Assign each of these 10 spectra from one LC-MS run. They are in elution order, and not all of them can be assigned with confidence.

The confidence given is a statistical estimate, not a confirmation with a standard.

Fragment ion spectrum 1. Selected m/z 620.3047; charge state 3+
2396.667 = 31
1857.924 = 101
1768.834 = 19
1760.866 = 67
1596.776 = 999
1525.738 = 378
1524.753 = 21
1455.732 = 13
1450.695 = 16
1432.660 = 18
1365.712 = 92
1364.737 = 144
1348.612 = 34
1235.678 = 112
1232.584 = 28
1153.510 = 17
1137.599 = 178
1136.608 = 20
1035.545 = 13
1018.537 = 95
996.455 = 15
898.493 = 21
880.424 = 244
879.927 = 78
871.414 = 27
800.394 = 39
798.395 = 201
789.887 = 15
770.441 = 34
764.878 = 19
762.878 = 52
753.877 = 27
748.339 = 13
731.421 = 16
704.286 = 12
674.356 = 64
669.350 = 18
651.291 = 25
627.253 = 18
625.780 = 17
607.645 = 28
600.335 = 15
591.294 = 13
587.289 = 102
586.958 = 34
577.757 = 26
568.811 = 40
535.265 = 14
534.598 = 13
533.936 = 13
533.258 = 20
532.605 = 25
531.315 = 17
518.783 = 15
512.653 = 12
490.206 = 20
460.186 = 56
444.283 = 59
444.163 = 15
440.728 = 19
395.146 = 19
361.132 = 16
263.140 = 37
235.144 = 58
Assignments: 235.144 -> a2; 263.140 -> b2; 444.283 -> y4; 460.186 -> int(AC[+57.0215]EV); 518.783 -> y10^2; 531.315 -> y5; 587.289 -> y16^3; 600.335 -> y6-H2O; 674.356 -> y13-H2O^2; 748.339 -> b14-NH3^2; 770.441 -> y8-H2O; 789.887 -> y15-H2O^2; 871.414 -> y16-H2O^2; 880.424 -> y16^2; 1018.537 -> y10-H2O; 1137.599 -> y11; 1365.712 -> y13; 1525.738 -> y14; 1596.776 -> y15
Candidate peptides:
- VYAC[+57.0215]EVTHQ[-17.0265]GLSSPVTK	65%
Precursor neutral mass: 1857.892 Da

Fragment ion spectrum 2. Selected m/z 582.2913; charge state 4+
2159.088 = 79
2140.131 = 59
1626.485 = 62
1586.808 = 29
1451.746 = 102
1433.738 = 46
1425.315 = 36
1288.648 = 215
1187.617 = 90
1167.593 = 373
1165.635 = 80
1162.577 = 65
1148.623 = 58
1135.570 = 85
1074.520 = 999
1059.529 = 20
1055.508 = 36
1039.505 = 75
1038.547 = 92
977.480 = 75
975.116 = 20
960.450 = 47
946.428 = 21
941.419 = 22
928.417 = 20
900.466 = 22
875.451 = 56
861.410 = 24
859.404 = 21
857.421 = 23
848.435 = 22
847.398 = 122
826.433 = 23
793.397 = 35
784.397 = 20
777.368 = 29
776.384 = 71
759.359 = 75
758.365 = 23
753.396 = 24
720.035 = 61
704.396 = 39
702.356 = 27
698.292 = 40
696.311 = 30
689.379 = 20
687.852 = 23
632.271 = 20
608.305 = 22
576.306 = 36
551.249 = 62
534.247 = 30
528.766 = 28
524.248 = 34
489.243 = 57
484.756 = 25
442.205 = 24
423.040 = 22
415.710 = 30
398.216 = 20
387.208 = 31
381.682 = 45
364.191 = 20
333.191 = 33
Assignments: 364.191 -> int(VYT); 489.243 -> y8^2; 528.766 -> y9-H2O^2; 551.249 -> b5; 720.035 -> y18^3; 758.365 -> b7-H2O; 759.359 -> b7-NH3; 776.384 -> b7; 793.397 -> y6; 857.421 -> b8-H2O; 875.451 -> b8; 960.450 -> y8-NH3; 977.480 -> y8; 1074.520 -> y9; 1187.617 -> y10; 1288.648 -> y11; 1433.738 -> y12-H2O; 1451.746 -> y12; 2140.131 -> y18-H2O
Candidate peptides:
- GQ[-17.0265]PREPQVYTLPPSREEMTK	20%
- GQPREPQ[-17.0265]VYTLPPSREEMTK	20%
Precursor neutral mass: 2325.136 Da

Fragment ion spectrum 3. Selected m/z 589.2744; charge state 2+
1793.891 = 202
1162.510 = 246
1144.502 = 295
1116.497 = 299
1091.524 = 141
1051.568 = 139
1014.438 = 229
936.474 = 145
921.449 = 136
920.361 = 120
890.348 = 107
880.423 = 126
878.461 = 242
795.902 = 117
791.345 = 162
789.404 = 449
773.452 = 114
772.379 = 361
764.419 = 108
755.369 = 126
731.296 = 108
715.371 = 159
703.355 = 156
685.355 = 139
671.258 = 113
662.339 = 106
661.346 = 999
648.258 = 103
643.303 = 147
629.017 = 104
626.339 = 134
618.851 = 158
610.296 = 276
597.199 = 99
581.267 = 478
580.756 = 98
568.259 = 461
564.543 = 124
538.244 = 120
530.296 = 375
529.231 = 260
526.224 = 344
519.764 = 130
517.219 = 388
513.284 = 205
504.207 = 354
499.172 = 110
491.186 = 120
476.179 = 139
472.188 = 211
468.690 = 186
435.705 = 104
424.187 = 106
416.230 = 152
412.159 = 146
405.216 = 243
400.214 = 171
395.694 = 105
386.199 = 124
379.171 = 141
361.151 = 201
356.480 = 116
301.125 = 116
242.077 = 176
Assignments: 242.077 -> b3; 513.284 -> y4-NH3; 580.756 -> precursor-NH3^2; 661.346 -> y5; 772.379 -> y6-NH3; 789.404 -> y6; 890.348 -> b8; 936.474 -> y7
Candidate peptides:
- DS[-18.0106]GFQMNQLR	45%
- D[-18.0106]SGFQMNQLR	40%
Source protein: Serotransferrin (TF, P02787) | Protein's organism: Homo sapiens | Precursor neutral mass: 1176.534 Da

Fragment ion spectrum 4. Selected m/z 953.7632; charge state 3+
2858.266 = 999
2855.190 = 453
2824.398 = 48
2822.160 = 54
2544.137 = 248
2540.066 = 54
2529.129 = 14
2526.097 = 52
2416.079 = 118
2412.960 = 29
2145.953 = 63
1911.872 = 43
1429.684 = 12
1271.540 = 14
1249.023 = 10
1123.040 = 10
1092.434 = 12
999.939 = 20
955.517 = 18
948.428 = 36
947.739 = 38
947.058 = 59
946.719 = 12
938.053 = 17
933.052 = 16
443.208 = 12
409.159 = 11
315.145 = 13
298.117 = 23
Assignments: 298.117 -> b2-NH3; 315.145 -> b2; 948.428 -> b8; 999.939 -> y16^2; 1911.872 -> y15; 2145.953 -> y17; 2416.079 -> y20
Candidate peptides:
- WQEGNVFSC[+57.0215]SVMHEALH[+57.0215]NHYTQK	10%
- WQEGNVFSC[+57.0215]SVMHEALHNH[+57.0215]YTQK	10%
- WQEGNVFSC[+57.0215]SVMH[+57.0215]EALHNHYTQK	10%
- WQEGNVFSC[+57.0215]SVMHE[+57.0215]ALHNHYTQK	5%
Precursor neutral mass: 2858.268 Da

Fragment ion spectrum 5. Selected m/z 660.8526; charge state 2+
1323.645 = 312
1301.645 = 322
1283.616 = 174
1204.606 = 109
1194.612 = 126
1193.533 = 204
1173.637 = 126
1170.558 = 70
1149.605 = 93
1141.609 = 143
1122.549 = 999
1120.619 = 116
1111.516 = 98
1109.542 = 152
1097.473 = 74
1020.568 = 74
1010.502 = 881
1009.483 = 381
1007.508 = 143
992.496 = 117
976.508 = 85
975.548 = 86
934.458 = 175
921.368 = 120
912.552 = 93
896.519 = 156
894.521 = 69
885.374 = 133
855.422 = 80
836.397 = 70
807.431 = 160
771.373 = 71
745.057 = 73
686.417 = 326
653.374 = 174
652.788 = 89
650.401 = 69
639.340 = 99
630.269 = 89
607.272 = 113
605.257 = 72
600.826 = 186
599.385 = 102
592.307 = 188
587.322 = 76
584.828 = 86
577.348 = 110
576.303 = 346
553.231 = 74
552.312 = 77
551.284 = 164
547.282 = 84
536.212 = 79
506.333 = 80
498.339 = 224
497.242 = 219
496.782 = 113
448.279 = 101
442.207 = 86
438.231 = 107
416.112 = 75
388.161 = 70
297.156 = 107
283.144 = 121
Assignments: 283.144 -> a2; 496.782 -> y9-H2O^2; 498.339 -> y4; 536.212 -> b4; 587.322 -> y10^2; 599.385 -> y5; 686.417 -> y6; 896.519 -> y8; 1173.637 -> y10
Candidate peptides:
- FYNQ[-17.0265]VSTPLLR	30%
- FYN[-17.0265]QVSTPLLR	10%
Precursor neutral mass: 1319.691 Da

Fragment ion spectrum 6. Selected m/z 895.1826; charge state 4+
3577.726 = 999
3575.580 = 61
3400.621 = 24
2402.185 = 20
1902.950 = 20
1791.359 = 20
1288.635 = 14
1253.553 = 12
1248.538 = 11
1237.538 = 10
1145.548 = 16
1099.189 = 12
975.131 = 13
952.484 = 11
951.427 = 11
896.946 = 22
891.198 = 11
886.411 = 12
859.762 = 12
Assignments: no ion series assigned
Candidate peptides: unknown
Precursor neutral mass: 3576.701 Da

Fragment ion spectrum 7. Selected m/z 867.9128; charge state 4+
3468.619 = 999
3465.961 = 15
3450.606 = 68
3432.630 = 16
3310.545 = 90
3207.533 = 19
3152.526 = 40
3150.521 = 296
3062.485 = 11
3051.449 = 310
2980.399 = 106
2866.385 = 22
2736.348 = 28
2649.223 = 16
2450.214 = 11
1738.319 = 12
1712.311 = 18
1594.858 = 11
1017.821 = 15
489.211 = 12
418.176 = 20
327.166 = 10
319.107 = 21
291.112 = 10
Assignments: 291.112 -> a2; 319.107 -> b2; 418.176 -> b3; 489.211 -> b4; 1017.821 -> y27^3; 1594.858 -> y14; 2736.348 -> y24; 2980.399 -> y26; 3051.449 -> y27; 3150.521 -> y28; 3310.545 -> y29; 3468.619 -> precursor
Candidate peptides:
- [+57.0215]-TC[+57.0215]VADESAENC[+57.0215]DKSLHTLFGDKLC[+57.0215]TVATLR	40%
Precursor neutral mass: 3467.622 Da

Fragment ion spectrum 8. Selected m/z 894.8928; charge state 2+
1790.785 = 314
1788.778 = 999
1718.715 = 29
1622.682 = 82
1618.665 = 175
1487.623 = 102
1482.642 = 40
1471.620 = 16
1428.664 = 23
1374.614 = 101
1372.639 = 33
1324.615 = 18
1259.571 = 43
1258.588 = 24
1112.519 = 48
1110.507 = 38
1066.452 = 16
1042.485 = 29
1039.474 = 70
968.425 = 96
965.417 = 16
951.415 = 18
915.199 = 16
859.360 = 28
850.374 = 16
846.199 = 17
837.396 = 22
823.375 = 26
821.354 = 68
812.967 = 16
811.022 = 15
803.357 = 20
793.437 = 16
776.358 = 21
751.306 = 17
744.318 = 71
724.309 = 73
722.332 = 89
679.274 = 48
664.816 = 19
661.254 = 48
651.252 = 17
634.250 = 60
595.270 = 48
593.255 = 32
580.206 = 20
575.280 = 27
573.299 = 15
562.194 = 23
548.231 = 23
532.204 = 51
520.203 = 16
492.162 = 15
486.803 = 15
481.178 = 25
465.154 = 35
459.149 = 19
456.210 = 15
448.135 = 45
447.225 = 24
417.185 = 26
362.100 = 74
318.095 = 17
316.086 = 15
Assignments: 595.270 -> y4; 724.309 -> y5; 823.375 -> y6; 850.374 -> y14-H2O^2; 859.360 -> y14^2; 1112.519 -> y9; 1259.571 -> y10; 1374.614 -> y11; 1471.620 -> y12; 1482.642 -> b13; 1618.665 -> y13; 1788.778 -> precursor
Candidate peptides:
- AVM[+15.9949]D[-18.0106]DFAAFVEKC[+57.0215]C[+57.0215]K	85%
Molecular formula: C77H117N19O24S3 | Matched intensity: 44% | Cleavages seen: 10 of 14 | Source protein: Albumin (ALB, P02768) | Protein's organism: Homo sapiens | Precursor neutral mass: 1787.771 Da

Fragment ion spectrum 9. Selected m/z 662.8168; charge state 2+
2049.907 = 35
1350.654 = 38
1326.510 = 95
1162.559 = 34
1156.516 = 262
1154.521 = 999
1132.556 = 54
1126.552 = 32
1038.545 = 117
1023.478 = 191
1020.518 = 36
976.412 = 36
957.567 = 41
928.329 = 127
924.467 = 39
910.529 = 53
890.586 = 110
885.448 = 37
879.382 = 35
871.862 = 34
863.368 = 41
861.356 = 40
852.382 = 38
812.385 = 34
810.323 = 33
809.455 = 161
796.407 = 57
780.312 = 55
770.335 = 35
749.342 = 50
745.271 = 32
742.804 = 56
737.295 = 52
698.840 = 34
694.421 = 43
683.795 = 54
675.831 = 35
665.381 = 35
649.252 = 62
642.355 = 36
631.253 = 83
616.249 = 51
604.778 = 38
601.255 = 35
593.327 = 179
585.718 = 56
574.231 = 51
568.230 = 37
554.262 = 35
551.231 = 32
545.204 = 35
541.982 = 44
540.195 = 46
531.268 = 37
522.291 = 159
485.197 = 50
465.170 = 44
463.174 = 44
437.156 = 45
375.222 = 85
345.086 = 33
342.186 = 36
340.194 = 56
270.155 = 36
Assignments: 375.222 -> y3; 522.291 -> y4; 593.327 -> y5; 1023.478 -> y9; 1154.521 -> y10
Candidate peptides:
- AVMD[-18.0106]DFAAFVEK	20%
- AVMDD[-18.0106]FAAFVEK	15%
Precursor neutral mass: 1323.619 Da

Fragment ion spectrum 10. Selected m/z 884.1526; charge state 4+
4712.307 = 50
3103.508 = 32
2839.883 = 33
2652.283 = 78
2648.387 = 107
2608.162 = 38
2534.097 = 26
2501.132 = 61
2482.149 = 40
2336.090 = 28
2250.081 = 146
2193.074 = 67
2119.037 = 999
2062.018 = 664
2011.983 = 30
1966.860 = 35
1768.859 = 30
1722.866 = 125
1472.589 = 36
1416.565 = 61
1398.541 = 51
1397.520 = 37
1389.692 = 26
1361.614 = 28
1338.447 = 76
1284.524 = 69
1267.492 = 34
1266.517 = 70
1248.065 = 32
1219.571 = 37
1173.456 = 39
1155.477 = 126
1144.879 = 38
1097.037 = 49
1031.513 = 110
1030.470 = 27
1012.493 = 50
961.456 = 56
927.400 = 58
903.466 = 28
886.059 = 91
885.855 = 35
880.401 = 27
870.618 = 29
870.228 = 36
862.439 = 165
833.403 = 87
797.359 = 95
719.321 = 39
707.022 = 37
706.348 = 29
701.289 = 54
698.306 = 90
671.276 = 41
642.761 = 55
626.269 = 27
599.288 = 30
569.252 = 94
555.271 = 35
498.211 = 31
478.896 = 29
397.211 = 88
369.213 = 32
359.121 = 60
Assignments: 359.121 -> int(END); 369.213 -> int(PSLA); 397.211 -> int(PADL); 498.211 -> b4; 569.252 -> b5; 642.761 -> b11^2; 698.306 -> b6; 706.348 -> y5; 707.022 -> y19^3; 797.359 -> b7; 1155.477 -> b10; 1248.065 -> b23-H2O^2; 1266.517 -> b11-H2O; 1267.492 -> b11-NH3; 1284.524 -> b11; 1397.520 -> b12-H2O; 1398.541 -> b12-NH3; 1722.866 -> y15; 2119.037 -> y19; 2250.081 -> y20; 2608.162 -> y23
Candidate peptides:
- SHC[+57.0215]IAEVENDEMPADLPSLAADFVESK[+57.0215]DVC[+57.0215]K	15%
- SHC[+57.0215]IAEVENDEM[+57.0215]PADLPSLAADFVESKDVC[+57.0215]K	10%
- SHC[+57.0215]IAEVENDEMPADLPSLAADFVESKD[+57.0215]VC[+57.0215]K	10%
Precursor neutral mass: 3532.581 Da

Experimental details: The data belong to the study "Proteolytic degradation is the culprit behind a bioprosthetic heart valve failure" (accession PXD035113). The sample material stems from Homo sapiens. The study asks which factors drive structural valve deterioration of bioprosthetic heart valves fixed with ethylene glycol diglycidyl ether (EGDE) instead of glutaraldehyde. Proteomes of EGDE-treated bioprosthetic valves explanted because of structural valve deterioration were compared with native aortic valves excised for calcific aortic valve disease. Enzyme: trypsin. The experiment used maXis as its mass spectrometer.